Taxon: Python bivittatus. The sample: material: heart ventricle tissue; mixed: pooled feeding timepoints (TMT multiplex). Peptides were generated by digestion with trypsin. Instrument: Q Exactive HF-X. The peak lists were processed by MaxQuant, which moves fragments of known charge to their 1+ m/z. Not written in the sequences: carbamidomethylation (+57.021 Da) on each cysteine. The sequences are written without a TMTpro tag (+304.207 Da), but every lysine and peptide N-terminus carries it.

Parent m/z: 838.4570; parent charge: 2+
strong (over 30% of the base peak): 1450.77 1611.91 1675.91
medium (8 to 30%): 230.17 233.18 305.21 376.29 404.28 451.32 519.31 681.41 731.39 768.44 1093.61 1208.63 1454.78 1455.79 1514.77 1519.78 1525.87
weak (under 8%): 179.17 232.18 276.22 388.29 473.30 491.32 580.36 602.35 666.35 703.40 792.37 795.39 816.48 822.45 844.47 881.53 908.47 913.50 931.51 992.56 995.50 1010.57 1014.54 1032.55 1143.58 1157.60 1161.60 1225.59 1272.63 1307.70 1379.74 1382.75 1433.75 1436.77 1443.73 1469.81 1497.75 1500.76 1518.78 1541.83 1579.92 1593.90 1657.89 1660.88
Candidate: VDM(ox)ELSTEK
Assignment confidence: 99%
Formula: C59[13C]14H124N12[15N]4O25S | Error: -0.1 ppm | Matched intensity: 44% | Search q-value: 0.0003 | Source protein: A-kinase anchor protein 12 isoform X1 (AKAP12, A0A9F3QTQ0) | Location: 1433-1441
Matched peaks: y1 451.32, y2 580.36, y3 681.41, y4 768.44, y5 881.53, y6 1010.57, y7 1157.60, y8 1272.63, b1 404.28, b2 519.31, b3 666.35, b4 795.39, b5 908.47, b6 995.50, b8 1225.59, y6-H2O 992.56, y7-CH4SO 1093.61, y8-CH4SO 1208.63, b3-CH4SO 602.35, b4-CH4SO 731.39, b5-CH4SO 844.47, b6-CH4SO 931.51, b7-CH4SO 1032.55, b8-CH4SO 1161.60, a1 376.29, a2 491.32, precursor 1675.91, whole tag 305.21